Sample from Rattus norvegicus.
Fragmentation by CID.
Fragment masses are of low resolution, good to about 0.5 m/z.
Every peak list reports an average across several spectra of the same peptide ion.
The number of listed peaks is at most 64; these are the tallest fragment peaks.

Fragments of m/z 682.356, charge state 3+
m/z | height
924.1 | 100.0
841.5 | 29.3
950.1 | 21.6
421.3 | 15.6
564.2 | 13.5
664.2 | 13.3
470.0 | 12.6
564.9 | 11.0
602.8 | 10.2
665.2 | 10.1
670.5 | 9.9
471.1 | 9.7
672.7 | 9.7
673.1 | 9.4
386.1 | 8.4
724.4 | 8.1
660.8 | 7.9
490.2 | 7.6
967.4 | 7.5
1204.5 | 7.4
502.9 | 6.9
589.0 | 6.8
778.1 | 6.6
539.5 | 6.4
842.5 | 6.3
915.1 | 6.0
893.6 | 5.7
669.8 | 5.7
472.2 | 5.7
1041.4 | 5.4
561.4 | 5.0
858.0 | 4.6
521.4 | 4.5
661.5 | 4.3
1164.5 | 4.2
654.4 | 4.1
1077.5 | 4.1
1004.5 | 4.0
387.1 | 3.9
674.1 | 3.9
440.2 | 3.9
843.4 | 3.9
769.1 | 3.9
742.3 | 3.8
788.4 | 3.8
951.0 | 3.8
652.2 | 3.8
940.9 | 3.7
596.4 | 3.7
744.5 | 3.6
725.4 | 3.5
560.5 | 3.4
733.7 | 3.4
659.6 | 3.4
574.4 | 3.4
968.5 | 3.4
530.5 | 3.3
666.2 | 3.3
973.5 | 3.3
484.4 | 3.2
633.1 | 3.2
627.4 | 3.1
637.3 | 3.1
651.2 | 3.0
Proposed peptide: VVGGKPAEMGDYPWQVAIK
How sure: secure
Could also be: none close
Molecular formula: C94H145N23O26S | Monoisotopic mass: 2044.0452 Da | Cleavages seen: 9 of 18 | Protein match: Complement factor I (Cfi, Q9WUW3) | Protein positions: 362-380 | Organism: Rattus norvegicus | Residues the ladder does not order: G3-E8, P13-A17
What each peak is: y7 (841.5), y7++ (421.3), y8 (1004.5), y9++ (560.5), y10++ (589.0), y11++ (654.4), y17++ (924.1), y18++ (973.5), b11 (1041.4), b12 (1204.5), b12++ (602.8), b17++ (893.6), b18++ (950.1), y7 13C (842.5)